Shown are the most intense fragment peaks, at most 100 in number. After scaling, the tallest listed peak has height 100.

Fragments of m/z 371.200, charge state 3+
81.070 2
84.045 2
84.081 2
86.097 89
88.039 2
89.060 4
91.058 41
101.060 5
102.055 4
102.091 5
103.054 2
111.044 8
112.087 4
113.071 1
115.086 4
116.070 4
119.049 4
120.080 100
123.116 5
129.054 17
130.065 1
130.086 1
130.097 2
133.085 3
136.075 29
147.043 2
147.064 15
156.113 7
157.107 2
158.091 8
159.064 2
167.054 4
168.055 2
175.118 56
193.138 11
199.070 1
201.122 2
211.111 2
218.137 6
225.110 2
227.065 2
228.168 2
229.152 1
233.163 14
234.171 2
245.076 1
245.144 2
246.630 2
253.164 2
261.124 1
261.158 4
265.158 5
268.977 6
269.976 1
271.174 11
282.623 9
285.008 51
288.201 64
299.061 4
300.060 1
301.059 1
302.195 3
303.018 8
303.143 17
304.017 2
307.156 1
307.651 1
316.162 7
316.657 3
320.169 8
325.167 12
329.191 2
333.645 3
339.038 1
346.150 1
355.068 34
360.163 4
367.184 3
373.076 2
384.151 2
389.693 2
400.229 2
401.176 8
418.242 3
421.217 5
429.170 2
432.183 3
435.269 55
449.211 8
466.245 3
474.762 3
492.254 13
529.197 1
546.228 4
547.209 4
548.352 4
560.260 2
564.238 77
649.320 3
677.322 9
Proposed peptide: YREDLFLR
Conf.: 99%
Modifications: none
Elemental formula: C51H78N14O14
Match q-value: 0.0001
Protein: DUF86 domain-containing protein (NITMOv2_2742, A0A0K2GEW4)
Protein positions: 34-41
Order taken from the database: none
Annotated peaks: 120.080: immonium F | 86.097: immonium L/I | 564.238: b4 | 288.201: y2 | 175.118: y1 | 435.269: y3 | 136.075: immonium Y | 303.143: b2-NH3 | 233.163: int(LF-CO) | 271.174: y2-NH3 | 677.322: b5 | 282.623: b4 2+ | 320.169: b2 | 401.176: int(RED) | 449.211: b3 | 158.091: y1-NH3 | 218.137: y3 2+ | 421.217: a3 | 112.087: immonium R-NH3 | 546.228: b4-H2O | 261.158: int(LF) | 548.352: y4 | 547.209: b4-NH3 | 102.055: immonium E | 418.242: y3-NH3 | 474.762: y7 2+ | 432.183: b3-NH3 | 227.065: int(ED-H2O) | 84.045: immonium E-H2O | 157.107: y1-H2O | 225.110: b3 2+ | 88.039: immonium D | 245.076: int(ED)

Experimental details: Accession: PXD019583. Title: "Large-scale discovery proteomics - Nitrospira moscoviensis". Organism: Nitrospira moscoviensis. Experimental condition: run type: fraction series; strain: M-1; genome: NZ_CP011801.1; material: cells; medium: NOB mineral salts medium with nitrite; setting: membrane bioreactor, steady state; extract: soluble protein fraction, high pH reversed-phase fractionated; fraction: high pH fraction 4. Peptides were produced with trypsin as the protease. Instrument of acquisition: Q Exactive.